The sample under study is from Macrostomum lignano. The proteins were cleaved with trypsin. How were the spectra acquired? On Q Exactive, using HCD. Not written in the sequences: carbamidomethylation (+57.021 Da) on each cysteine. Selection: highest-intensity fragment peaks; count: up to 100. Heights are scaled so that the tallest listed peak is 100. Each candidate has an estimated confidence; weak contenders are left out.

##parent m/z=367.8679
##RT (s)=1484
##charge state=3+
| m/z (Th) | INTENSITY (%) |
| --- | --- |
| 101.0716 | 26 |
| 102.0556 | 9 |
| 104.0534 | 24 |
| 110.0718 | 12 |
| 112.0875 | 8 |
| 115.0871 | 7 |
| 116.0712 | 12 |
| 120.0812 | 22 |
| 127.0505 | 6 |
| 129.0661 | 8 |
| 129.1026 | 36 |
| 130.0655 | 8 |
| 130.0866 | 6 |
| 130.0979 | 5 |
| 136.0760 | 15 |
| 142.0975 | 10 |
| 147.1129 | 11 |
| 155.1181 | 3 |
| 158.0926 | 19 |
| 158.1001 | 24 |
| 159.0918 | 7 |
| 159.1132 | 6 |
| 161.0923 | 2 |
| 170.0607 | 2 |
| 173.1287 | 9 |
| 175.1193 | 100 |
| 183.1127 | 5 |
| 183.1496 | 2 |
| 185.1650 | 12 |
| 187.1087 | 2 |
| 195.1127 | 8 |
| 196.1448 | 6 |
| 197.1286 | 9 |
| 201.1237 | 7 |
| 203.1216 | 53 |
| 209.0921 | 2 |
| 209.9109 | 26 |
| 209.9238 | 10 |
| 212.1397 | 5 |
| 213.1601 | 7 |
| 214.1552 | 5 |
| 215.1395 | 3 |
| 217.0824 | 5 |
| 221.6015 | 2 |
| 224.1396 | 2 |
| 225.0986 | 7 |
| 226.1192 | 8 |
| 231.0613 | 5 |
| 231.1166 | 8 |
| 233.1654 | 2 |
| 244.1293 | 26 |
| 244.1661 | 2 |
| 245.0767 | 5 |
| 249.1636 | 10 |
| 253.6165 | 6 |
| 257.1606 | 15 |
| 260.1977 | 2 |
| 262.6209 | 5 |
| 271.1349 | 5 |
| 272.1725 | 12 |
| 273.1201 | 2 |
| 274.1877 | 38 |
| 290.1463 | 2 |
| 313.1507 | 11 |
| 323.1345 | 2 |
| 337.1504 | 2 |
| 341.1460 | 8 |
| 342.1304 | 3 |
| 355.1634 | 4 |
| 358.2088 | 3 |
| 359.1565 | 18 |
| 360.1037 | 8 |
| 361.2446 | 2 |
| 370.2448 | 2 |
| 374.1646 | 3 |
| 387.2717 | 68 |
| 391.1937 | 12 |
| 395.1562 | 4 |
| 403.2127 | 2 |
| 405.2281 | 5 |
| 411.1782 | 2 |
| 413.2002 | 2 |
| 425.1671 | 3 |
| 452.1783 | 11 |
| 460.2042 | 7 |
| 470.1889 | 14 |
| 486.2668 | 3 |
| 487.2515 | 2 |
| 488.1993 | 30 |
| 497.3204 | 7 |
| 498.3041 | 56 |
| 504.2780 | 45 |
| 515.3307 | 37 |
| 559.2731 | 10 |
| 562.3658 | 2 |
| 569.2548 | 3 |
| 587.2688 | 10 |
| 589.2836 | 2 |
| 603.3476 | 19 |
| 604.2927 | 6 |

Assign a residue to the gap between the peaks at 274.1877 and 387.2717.
The two peaks differ by 113.0840; this matches leucine or isoleucine (L/I), residue mass 113.0841.

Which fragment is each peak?
y1 175.1193
y2 274.1877
y3 387.2717
y4 515.3307
y8²⁺ 487.2515
b2 244.1293
b3 359.1565
b4 488.1993
b5 587.2688
y1-NH3 158.0926
y2-NH3 257.1606
y3-NH3 370.2448
y4-H2O 497.3204
y4-NH3 498.3041
b2-H2O 226.1192
b3-H2O 341.1460
b3-NH3 342.1304
b4-H2O 470.1889
b5-H2O 569.2548
a4 460.2042
a5 559.2731
int(DDE) 360.1037
imm Q 101.0716
imm E 102.0556
imm R-NH3 112.0875

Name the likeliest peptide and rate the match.
KDDEVQLVR
Probability correct: 99%

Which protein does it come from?
KOW domain-containing protein (A0A1I8JMZ7), residues 22 to 30; it is shared, with other genes numbering 8.

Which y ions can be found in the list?
y1, y2, y3, y4 and y8.

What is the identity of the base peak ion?
m/z 175.1193 is due to y1, that is, the last residue (R), charge 1+.